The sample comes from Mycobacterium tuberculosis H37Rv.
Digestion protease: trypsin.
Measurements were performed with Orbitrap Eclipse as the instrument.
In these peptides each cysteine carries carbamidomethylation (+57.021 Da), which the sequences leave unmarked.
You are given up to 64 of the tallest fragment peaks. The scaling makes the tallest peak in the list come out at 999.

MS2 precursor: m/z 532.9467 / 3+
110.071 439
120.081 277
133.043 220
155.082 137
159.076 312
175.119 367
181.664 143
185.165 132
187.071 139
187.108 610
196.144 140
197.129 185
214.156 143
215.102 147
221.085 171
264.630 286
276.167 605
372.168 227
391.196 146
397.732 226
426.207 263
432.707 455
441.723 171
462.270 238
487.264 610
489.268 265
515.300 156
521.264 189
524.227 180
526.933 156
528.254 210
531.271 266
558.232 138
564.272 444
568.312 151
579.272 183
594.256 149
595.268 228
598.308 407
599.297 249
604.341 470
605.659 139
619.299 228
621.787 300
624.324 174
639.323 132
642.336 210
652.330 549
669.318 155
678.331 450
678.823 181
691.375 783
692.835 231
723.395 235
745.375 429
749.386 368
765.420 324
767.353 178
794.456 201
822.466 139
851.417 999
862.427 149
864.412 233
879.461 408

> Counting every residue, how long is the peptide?
It has 15 residues.

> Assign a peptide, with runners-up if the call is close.
VLARPGAADFAHDTR
Confidence in the match: secure, 99%

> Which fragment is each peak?
m/z 175.119: y(1)
m/z 276.167: y(2)
m/z 391.196: y(3)
m/z 528.254: y(4)
m/z 264.630: y(4)²⁺
m/z 599.297: y(5)
m/z 579.272: y(11)²⁺
m/z 692.835: y(13)²⁺
m/z 749.386: y(14)²⁺
m/z 652.330: b(13)-H2O²⁺
m/z 185.165: a(2)
m/z 110.071: immonium H
m/z 120.081: immonium F

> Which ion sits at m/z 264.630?
m/z 264.630: y(4)²⁺, the last 4 residues (HDTR), charge 2+.

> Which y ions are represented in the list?
y1, y2, y3, y4, y5, y11, y13 and y14.

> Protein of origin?
Probable pyruvate, phosphate dikinase PpdK (ppdK, O06579), residues 132 to 146.